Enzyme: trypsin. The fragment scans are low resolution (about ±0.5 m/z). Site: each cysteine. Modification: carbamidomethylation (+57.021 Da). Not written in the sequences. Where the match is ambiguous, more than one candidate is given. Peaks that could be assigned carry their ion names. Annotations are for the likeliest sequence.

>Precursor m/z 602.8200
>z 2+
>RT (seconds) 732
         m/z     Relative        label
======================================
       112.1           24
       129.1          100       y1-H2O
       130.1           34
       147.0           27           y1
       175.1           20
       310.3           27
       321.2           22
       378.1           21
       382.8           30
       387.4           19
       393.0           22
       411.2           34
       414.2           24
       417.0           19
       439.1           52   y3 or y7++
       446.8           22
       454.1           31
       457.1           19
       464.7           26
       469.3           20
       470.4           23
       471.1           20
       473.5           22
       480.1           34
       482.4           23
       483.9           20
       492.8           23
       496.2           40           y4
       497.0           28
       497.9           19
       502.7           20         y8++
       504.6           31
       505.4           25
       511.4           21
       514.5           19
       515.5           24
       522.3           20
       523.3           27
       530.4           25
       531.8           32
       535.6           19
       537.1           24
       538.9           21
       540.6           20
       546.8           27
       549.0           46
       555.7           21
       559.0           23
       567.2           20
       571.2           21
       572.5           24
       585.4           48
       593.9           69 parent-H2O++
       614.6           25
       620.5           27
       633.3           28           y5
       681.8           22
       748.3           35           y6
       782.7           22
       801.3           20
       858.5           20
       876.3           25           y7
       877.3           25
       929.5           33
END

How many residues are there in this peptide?
Residues: 10.

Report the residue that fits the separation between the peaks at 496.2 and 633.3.
The gap is 137.1, which matches histidine (H), residue mass 137.1.

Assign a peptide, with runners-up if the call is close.
LSKKDHGEYK (firm)

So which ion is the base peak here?
That peak, m/z 129.1, is y1-H2O: the last residue (K), charge 1+ after loss of water.

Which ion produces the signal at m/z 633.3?
The ion y5 accounts for m/z 633.3: the last 5 residues (HGEYK), charge 1+.